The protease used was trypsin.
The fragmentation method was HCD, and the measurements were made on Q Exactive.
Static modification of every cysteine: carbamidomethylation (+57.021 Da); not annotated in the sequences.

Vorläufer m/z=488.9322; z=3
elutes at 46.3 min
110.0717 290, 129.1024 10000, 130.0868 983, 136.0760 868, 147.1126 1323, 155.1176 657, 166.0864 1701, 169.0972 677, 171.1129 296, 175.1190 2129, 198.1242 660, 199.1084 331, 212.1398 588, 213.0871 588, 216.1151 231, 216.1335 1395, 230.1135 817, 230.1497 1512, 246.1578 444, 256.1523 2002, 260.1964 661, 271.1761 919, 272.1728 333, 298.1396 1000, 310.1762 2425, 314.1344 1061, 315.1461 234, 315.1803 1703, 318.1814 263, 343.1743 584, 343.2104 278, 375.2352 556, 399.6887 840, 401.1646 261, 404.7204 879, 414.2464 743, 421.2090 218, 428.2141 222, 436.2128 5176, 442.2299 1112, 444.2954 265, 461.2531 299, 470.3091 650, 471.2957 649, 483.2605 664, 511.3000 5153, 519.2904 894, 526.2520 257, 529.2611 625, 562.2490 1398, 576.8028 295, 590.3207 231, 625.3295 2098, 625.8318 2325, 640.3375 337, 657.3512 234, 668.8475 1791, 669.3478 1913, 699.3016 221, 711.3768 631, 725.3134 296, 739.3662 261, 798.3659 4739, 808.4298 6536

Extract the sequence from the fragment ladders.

With m/z 488.9322 and charge 3+, the precursor has a neutral mass of 1463.775 Da.

y ladder, read from the C-terminal end, beginning with water plus a proton (19.018):
y1 175.1190: +156.1012 = R
y2 272.1728: +97.0538 = P
y3 343.2104: +71.0376 = A
y4 414.2464: +71.0360 = A
y5 511.3000: +97.0536 = P
y6 640.3375: +129.0375 = E
y7 711.3768: +71.0393 = A
y8 808.4298: +97.0530 = P
Remaining mass between the last y ion and MH+: 656.35 = an unresolved gap

b series from the N-terminal end, starting value H+ (1.007):
b2 216.1335: +215.1262 = possibly K + S
b4 428.2141: +212.0806 = possibly D + P
b5 529.2611: +101.0470 = T
b6 657.3512: +128.0901 = K

From these steps alone: <215.1262><212.0806>TKPAEPAAPR.

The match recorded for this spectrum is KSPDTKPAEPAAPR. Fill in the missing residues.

Gap 215.1262 -> KS (215.127)
Gap 212.0806 -> PD (212.080)
The whole peptide comes to 1463.773 Da, against 1463.775 measured.

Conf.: almost certain, 99%
Explained peaks: 175.1190 y1; 198.1242 b2-H2O; 199.1084 b2-NH3; 216.1335 b2; 256.1523 y5 2+; 272.1728 y2; 298.1396 int. PAE; 314.1344 int. PDT; 343.2104 y3; 401.1646 int. SPDT; 404.7204 y8 2+; 414.2464 y4; 428.2141 b4; 442.2299 int. PDTK; 483.2605 prec-NH3 3+; 511.3000 y5; 519.2904 y10 2+; 529.2611 b5; 576.8028 y11 2+; 625.3295 y12 2+; 625.8318 y12 2+ 13C; 640.3375 y6; 657.3512 b6; 668.8475 y13 2+; 669.3478 y13 2+ 13C; 711.3768 y7; 808.4298 y8